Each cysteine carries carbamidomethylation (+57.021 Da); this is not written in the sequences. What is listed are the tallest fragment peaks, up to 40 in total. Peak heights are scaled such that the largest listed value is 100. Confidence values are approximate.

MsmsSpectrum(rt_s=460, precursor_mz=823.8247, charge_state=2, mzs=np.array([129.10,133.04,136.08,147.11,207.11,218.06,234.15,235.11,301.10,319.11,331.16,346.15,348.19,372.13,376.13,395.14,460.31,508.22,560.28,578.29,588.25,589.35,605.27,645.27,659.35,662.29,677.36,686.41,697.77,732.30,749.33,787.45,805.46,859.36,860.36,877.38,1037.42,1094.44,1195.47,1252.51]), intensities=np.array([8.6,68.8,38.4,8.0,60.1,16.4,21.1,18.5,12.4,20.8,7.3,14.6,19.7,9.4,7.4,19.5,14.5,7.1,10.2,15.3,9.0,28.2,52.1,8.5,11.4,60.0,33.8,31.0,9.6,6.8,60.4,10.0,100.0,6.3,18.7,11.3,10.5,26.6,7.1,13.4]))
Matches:
1. AYCGTGCQSGPCNSK (confident)
Molecular formula: C63H99N21O25S3 | Calculated mass: 1645.6283 Da | Precursor error: +4.0 ppm | Backbone bonds with an ion: 12 of 14 | Precursor neutral mass: 1645.635 Da | Residues the ladder does not order: A1-Y2, G4-T5
Ions assigned:
147.11 → y1
234.15 → y2
348.19 → y3
508.22 → y4
605.27 → y5
662.29 → y6
749.33 → y7
877.38 → y8
1037.42 → y9
1094.44 → y10
1252.51 → y12
235.11 → b2
395.14 → b3
129.10 → y1-H2O
331.16 → y3-NH3
588.25 → y5-NH3
645.27 → y6-NH3
732.30 → y7-NH3
860.36 → y8-NH3
697.77 → y13-H2O++
207.11 → a2
218.06 → int. CG
301.10 → int. CGT-H2O
319.11 → int. CGT
372.13 → int. PCN
376.13 → int. CQS
133.04 → immonium C(cam)
136.08 → immonium Y

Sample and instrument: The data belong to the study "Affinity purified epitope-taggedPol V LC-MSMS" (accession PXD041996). The sample analysed here came from Arabidopsis thaliana. Proteins were proteolysed with trypsin. Fragmentation was carried out by HCD, with Q Exactive as the instrument.